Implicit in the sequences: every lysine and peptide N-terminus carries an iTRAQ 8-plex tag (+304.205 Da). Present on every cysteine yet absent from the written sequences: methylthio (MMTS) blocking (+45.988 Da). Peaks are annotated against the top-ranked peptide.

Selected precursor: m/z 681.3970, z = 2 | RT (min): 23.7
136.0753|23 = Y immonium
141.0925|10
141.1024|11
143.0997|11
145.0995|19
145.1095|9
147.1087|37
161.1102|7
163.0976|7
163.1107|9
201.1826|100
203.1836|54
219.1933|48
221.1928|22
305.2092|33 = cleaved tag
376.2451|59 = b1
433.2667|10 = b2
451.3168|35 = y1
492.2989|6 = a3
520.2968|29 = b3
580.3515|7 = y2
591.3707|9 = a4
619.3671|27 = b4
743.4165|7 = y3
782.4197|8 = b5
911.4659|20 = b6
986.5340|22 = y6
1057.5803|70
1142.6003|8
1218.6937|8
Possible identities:
#1 AGSVYEK, probability 99%
Modifications: only the fixed ones
Molecular formula: C47[13C]14H100N14[15N]2O18
Monoisotopic mass: 1360.7812 Da
Matched intensity: 41%
Cleavages seen: 6 of 6
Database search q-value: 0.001
Neutral mass: 1360.779 Da
Residues whose order the peaks leave open: none

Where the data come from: The sample originates from Trichinella pseudospiralis. The sample: material: excretory-secretory products of muscle larvae; time: muscle larva stage; isolates mixed: USA, Australia, Russia (2 channels each). Proteins were digested with trypsin. Analysis was carried out on Q Exactive.